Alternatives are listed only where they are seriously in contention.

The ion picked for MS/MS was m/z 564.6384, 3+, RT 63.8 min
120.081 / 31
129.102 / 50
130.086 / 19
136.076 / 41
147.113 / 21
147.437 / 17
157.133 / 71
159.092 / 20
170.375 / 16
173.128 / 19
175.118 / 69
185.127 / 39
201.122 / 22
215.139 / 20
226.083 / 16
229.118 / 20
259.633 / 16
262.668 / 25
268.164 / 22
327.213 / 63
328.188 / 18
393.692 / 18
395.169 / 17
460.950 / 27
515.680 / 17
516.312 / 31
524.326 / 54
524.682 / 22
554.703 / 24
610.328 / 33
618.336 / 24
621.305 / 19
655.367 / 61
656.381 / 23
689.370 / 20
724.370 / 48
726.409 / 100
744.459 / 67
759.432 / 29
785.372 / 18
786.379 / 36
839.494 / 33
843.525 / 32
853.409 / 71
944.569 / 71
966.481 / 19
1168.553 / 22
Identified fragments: y6 (726.409); b8 (853.409); y1 (175.118); b3 (327.213); y5 (655.367); y4 (524.326); b7 (724.370); b6 (610.328); y7 (839.494); y4^2+ (262.668); int. AVP (268.164); b9 (966.481); y5^2+ (328.188)
Proposed sequence: RAVPGENELAMHLVR [0.99]
Modified residues: none
Molecular formula: C72H122N24O21S
Explained intensity: 39%
Source protein: DNA polymerase I (polA, A0ABN3ZCW4)
Taxon: Bacillus atrophaeus
Neutral mass: 1690.893 Da

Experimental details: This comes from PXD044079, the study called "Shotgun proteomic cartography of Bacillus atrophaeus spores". The biological source of the sample is Bacillus atrophaeus ATCC 9372. Sample details: strain: ATCC 9372; material: spores; extract: SDS-PAGE single band, trypsin digest. Cleaved with trypsin. The instrument used was Q Exactive HF.